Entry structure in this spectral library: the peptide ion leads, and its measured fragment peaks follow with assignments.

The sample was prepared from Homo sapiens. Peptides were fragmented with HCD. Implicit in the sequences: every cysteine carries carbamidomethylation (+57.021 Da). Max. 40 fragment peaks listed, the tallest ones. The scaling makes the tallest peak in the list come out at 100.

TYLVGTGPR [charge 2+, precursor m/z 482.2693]
m/z 136.077 | I 11 | ann immonium Y; m/z 174.092 | I 3; m/z 175.120 | I 2 | ann y1;
m/z 176.109 | I 1; m/z 185.166 | I 6 | ann int(LV-CO); m/z 192.103 | I 5;
m/z 193.098 | I 5; m/z 212.140 | I 2; m/z 213.161 | I 2 | ann int(LV);
m/z 219.114 | I 1; m/z 237.125 | I 100 | ann a2; m/z 249.161 | I 2 | ann int(YL-CO);
m/z 255.147 | I 4 | ann y2-NH3; m/z 265.120 | I 42 | ann b2; m/z 272.174 | I 2 | ann y2;
m/z 277.157 | I 1 | ann int(YL); m/z 312.168 | I 5 | ann y3-NH3; m/z 329.195 | I 4 | ann y3;
m/z 333.181 | I 1; m/z 334.679 | I 2; m/z 360.194 | I 1 | ann b3-H2O;
m/z 378.205 | I 8 | ann b3; m/z 408.201 | I 2; m/z 416.265 | I 2;
m/z 430.243 | I 4 | ann y4; m/z 437.957 | I 1; m/z 452.228 | I 2;
m/z 469.254 | I 3 | ann y5-H2O; m/z 470.238 | I 4 | ann y5-NH3; m/z 487.265 | I 45 | ann y5;
m/z 531.292 | I 1; m/z 568.324 | I 2 | ann y6-H2O; m/z 569.311 | I 2 | ann y6-NH3;
m/z 586.334 | I 43 | ann y6; m/z 664.381 | I 1; m/z 668.355 | I 1;
m/z 681.410 | I 3 | ann y7-H2O; m/z 682.397 | I 2 | ann y7-NH3; m/z 699.419 | I 55 | ann y7;
m/z 862.483 | I 1 | ann y8
Confidence in the match: near certain

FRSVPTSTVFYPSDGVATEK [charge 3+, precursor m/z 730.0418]
m/z 120.082 | I 31 | ann immonium F; m/z 129.103 | I 6 | ann y1-H2O; m/z 131.119 | I 8;
m/z 136.076 | I 32 | ann immonium Y; m/z 147.113 | I 7 | ann y1; m/z 215.140 | I 6;
m/z 225.125 | I 7; m/z 242.151 | I 24; m/z 258.110 | I 6;
m/z 283.146 | I 7; m/z 316.131 | I 6; m/z 371.195 | I 19;
m/z 407.231 | I 7; m/z 420.724 | I 14; m/z 429.728 | I 13 | ann b8-H2O++;
m/z 444.188 | I 6; m/z 448.243 | I 7 | ann y4; m/z 452.227 | I 23 | ann y9++;
m/z 479.263 | I 13 | ann b9-H2O++; m/z 490.280 | I 5 | ann b4; m/z 529.280 | I 6;
m/z 533.758 | I 9 | ann y10++; m/z 557.275 | I 13; m/z 604.335 | I 8 | ann y6;
m/z 661.317 | I 5; m/z 719.363 | I 5 | ann y7; m/z 789.418 | I 100;
m/z 806.392 | I 11 | ann y8; m/z 858.451 | I 16 | ann b8-H2O; m/z 876.465 | I 15 | ann b8;
m/z 902.503 | I 11; m/z 903.445 | I 62 | ann y9; m/z 947.535 | I 6 | ann a9;
m/z 975.531 | I 21 | ann b9; m/z 1066.508 | I 14 | ann y10; m/z 1088.582 | I 7;
m/z 1122.599 | I 20 | ann b10; m/z 1213.579 | I 14 | ann y11; m/z 1217.624 | I 15;
m/z 1285.665 | I 7 | ann b11
Confidence in the match: near certain